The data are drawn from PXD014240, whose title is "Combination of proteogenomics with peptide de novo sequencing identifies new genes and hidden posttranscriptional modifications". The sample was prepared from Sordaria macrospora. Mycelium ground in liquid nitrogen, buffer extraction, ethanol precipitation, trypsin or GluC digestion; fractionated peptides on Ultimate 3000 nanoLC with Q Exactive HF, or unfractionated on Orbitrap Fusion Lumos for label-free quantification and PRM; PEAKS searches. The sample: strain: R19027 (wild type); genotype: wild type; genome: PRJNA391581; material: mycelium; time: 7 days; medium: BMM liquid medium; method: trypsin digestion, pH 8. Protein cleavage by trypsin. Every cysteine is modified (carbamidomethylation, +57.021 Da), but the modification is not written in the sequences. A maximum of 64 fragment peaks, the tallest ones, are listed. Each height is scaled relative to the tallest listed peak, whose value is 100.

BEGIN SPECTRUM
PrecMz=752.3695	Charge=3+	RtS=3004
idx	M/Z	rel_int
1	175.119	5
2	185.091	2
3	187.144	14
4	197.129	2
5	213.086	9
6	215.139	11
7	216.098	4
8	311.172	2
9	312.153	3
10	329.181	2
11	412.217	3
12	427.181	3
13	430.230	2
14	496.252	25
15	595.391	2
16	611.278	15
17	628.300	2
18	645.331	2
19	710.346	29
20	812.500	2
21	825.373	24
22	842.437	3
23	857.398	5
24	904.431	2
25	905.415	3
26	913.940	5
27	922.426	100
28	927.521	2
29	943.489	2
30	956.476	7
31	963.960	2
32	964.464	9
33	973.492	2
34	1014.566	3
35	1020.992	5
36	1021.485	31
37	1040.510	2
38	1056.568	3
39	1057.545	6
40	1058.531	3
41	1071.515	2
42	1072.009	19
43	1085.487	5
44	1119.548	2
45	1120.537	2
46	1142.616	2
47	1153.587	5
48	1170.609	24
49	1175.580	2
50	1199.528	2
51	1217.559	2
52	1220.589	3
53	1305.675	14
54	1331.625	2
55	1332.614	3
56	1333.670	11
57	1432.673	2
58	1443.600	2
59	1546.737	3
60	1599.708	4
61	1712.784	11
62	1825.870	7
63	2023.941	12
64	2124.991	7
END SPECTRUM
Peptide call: ITNTLLRDENYPDVDSYAR - secure
Mods: none; Theoretical neutral mass: 2254.0866 Da; Precursor mass error: +0.0 ppm; Share of listed intensity explained: 74%; Bonds covered: 16 of 18; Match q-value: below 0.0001; Protein match: Non-repetitive nucleoporin (SMACR_01145, A0A8S8ZP08); Protein positions: 108-126; Organism: Sordaria macrospora; Neutral mass: 2254.087 Da; Order not fixed by the main ion series: S16-A18
Identified fragments:
175.119  y1
185.091  PD-CO internal
187.144  a2
197.129  b2-H2O
213.086  PD internal
215.139  b2
216.098  TN internal
311.172  b3-H2O
312.153  b3-NH3
329.181  b3
412.217  b4-H2O
427.181  PDVD internal
430.230  b4
496.252  y4
611.278  y5
710.346  y6
812.500  b7
825.373  y7
922.426  y8
927.521  b8
963.960  y16 2+
1020.992  y17 2+
1056.568  b9
1071.515  y18 2+
1085.487  y9
1142.616  a10
1153.587  b10-NH3
1170.609  b10
1199.528  y10
1305.675  a11
1333.670  b11
1443.600  y12
1599.708  y13
1712.784  y14
1825.870  y15
2023.941  y17-NH3
2124.991  y18-NH3